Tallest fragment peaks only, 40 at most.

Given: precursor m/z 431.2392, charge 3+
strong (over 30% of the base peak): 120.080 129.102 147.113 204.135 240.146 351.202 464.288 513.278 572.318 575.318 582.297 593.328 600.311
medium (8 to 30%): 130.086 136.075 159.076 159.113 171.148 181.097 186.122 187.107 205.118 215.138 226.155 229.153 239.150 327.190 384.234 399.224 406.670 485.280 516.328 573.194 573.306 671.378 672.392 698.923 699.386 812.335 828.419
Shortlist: {"VRAGESVELFGK": "99%"}
Modified residues: none; Theoretical neutral mass: 1290.6932 Da; Share of listed intensity explained: 67%; Bond coverage: 8 of 11; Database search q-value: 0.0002; Protein: Myosin light chain kinase, smooth muscle (MYLK, Q15746); Location: 1249-1260; Species: Homo sapiens; Measured neutral mass: 1290.696 Da
Peaks accounted for: {"147.113": "y1", "204.135": "y2", "351.202": "y3", "464.288": "y4", "593.328": "y5", "384.234": "b4", "513.278": "b5", "600.311": "b6", "699.386": "b7", "828.419": "b8", "573.306": "b11++", "129.102": "y1-H2O", "130.086": "y1-NH3", "186.122": "y2-H2O", "187.107": "y2-NH3", "575.318": "y5-H2O", "239.150": "b2-NH3", "120.080": "b2-NH3++", "582.297": "b6-H2O", "485.280": "a5", "572.318": "a6"}

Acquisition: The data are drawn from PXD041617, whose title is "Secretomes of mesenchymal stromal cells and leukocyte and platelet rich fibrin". Material from Homo sapiens was analysed. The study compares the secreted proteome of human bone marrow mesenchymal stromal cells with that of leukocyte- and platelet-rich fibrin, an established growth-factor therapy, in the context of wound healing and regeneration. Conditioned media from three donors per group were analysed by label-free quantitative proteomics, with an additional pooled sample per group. Recorded for this sample: material: L-PRF conditioned medium; extract: conditioned medium, 3 kDa ultrafiltration. Digestion protease: trypsin. Fragmentation was carried out by HCD, with LTQ Orbitrap Elite as the instrument.